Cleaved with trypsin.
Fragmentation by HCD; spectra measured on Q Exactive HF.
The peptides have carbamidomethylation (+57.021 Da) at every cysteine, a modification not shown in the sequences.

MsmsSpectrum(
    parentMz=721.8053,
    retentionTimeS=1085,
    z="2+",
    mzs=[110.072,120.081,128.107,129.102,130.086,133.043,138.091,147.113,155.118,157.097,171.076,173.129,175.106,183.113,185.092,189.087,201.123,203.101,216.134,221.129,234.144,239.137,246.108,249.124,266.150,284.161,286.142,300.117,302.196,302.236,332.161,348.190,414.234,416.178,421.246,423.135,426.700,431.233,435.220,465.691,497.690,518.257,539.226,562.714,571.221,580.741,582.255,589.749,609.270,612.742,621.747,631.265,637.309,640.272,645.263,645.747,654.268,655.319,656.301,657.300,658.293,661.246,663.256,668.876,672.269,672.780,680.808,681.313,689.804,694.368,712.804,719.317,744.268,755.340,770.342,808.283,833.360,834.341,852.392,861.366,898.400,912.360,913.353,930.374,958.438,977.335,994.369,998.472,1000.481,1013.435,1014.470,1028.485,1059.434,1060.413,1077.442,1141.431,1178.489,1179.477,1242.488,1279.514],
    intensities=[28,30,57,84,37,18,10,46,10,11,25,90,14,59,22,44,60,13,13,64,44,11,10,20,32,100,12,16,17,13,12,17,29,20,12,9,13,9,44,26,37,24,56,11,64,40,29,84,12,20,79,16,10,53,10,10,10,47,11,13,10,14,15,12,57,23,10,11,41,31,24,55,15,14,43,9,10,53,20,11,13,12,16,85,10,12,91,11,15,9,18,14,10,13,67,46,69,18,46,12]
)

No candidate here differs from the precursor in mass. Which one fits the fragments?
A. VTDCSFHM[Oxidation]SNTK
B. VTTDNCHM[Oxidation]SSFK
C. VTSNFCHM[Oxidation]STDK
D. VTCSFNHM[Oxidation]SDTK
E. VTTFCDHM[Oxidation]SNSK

The answer is E. b and y ions matched in the spectrum: 7 for A, 8 for B, 5 for C, 5 for D and 17 for E.

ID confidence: confident
Labelled peaks: 110.072 (imm. H) | 120.081 (imm. F) | 129.102 (y1-H2O) | 130.086 (y1-NH3) | 133.043 (imm. C(cam)) | 147.113 (y1) | 173.129 (a2) | 175.106 (int TT-CO) | 183.113 (b2-H2O) | 185.092 (int TT-H2O) | 201.123 (b2) | 203.101 (int TT) | 216.134 (y2-H2O) | 221.129 (int TF-CO) | 234.144 (y2) | 249.124 (int TF) | 284.161 (b3-H2O) | 348.190 (y3) | 423.135 (int FCD) | 431.233 (b4-H2O) | 435.220 (y4) | 465.691 (y8-CH4SO^2+) | 497.690 (y8^2+) | 518.257 (y5-CH4SO) | 539.226 (y9-CH4SO^2+) | 562.714 (y9-NH3^2+) | 571.221 (y9^2+) | 582.255 (y5) | 589.749 (y10-CH4SO^2+) | 609.270 (b5) | 612.742 (y10-H2O^2+) | 621.747 (y10^2+) | 640.272 (y11-CH4SO^2+) | 655.319 (y6-CH4SO) | 663.256 (y11-H2O^2+) | 672.269 (y11^2+) | 689.804 (precursor-CH4SO^2+) | 712.804 (precursor-H2O^2+) | 719.317 (y6) | 770.342 (y7-CH4SO) | 833.360 (a7) | 834.341 (y7) | 861.366 (b7) | 930.374 (y8-CH4SO) | 977.335 (y8-NH3) | 994.369 (y8) | 1077.442 (y9-CH4SO) | 1141.431 (y9) | 1178.489 (y10-CH4SO) | 1242.488 (y10)